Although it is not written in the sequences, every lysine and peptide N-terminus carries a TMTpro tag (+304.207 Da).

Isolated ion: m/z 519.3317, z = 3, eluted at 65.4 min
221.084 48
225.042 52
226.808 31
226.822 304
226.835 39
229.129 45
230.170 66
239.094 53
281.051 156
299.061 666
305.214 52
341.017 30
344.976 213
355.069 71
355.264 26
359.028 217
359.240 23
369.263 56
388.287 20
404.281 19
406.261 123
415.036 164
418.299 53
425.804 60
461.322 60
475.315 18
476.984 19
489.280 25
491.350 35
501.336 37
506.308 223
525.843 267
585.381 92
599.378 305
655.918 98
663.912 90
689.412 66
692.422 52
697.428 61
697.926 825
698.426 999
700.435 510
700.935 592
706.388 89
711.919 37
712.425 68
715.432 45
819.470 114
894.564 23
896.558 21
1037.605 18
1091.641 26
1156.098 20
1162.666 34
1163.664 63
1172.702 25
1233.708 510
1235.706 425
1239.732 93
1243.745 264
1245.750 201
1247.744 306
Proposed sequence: KIAEFIAR
Conf.: 0.90
Modified residues: only the fixed ones | Theoretical neutral mass: 1554.9743 Da | Precursor error: -0.7 ppm | Explained intensity: 15% | Bonds covered: 6 of 7 | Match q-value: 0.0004 | Organism: Bdellovibrio bacteriovorus
Peaks accounted for: 359.240 -> y3 | 506.308 -> y4 | 706.388 -> y6 | 819.470 -> y7 | 369.263 -> b1++ | 425.804 -> b2++ | 461.322 -> b3++ | 525.843 -> b4++ | 599.378 -> b5++ | 655.918 -> b6++ | 229.129 -> y2-NH3 | 489.280 -> y4-NH3 | 305.214 -> intact tag

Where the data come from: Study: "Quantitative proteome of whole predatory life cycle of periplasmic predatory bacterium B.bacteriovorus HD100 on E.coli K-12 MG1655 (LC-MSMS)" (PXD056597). The sample was prepared from Bdellovibrio bacteriovorus HD100. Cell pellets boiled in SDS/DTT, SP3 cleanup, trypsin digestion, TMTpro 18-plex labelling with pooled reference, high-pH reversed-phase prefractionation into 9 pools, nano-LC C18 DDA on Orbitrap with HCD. Sample details: strain: HD100 and K-12 MG1655; material: cell pellet; genotype: wild type; medium: Ca/HEPES buffer. enzyme=trypsin. Note that the instrument was Orbitrap Fusion Lumos.